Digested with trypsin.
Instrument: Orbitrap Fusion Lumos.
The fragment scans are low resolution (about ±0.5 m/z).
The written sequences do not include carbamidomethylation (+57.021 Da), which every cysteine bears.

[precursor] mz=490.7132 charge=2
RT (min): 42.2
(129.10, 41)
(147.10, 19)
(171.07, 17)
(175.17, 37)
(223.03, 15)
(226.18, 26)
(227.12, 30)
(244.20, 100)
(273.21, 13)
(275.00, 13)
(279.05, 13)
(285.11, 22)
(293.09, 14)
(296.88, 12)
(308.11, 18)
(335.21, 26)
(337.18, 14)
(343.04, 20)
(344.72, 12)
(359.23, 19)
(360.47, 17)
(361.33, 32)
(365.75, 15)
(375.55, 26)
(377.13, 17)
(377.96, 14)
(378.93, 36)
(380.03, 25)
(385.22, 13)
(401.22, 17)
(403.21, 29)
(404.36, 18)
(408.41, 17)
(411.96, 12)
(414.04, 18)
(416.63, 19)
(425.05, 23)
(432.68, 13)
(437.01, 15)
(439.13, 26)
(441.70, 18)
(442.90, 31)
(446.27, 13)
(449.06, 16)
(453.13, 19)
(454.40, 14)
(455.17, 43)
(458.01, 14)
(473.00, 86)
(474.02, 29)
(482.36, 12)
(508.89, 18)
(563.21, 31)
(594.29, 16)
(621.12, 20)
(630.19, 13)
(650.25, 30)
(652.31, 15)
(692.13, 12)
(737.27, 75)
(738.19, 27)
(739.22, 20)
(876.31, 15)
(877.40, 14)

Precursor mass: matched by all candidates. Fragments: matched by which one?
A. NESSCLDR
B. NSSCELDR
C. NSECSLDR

A

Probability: 99%
Assigned peaks: 175.17 -> y1 +R | 403.21 -> y3 +LD | 563.21 -> y4 +C | 650.25 -> y5 +S | 737.27 -> y6 +S | 244.20 -> b2 +NE | 385.22 -> y3-18 | 227.12 -> b2-17 | 738.19 -> y6 isotope